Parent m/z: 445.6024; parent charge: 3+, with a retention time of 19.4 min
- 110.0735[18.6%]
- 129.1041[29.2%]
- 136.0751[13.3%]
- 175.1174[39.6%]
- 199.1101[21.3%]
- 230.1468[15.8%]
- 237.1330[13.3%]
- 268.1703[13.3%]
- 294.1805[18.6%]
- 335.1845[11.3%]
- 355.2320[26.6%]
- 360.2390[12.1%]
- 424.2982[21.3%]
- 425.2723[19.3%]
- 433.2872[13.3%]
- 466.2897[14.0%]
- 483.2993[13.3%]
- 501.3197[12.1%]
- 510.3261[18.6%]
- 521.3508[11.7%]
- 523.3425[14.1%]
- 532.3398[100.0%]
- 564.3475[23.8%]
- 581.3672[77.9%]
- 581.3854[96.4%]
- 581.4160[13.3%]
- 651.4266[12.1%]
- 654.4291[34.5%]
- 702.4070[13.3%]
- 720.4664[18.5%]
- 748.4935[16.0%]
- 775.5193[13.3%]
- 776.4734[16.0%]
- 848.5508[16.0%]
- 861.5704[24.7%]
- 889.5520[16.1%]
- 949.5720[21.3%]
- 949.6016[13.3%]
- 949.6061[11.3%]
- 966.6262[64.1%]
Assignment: GDVPTKRPPVLR
Assignment confidence: 90%
Next best: none found
PTMs: none; Molecular formula: C59H103N19O16; Precursor mass error: +1.8 ppm; Backbone bonds with an ion: 5 of 11; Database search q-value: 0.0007; Residues the ladder does not order: G1-V3, K6-R7, P8-L11
Peak assignments: 175.1174: y1, 294.1805: int(PPV), 355.2320: y9^3+, 433.2872: y7^2+, 523.3425: y9-H2O^2+, 532.3398: y9^2+, 564.3475: y5-NH3, 581.3854: y5, 848.5508: y7-NH3, 949.6016: y8-NH3, 966.6262: y8

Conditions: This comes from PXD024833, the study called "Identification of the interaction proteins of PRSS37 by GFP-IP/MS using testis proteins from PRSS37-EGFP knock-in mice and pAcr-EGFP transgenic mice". The sample was sourced from Mus musculus. Testis lysates immunoprecipitated with anti-GFP mAb magnetic beads; SDS elution, TCA precipitation, reduction/alkylation, trypsin digestion; nanoLC C18 90 min gradient on TripleTOF 5600, IDA mode. Conditions of this sample: material: testis; genotype: pAcr-EGFP transgenic; extract: anti-GFP immunoprecipitation. Proteolytic enzyme: trypsin. Note that the instrument was TripleTOF 5600.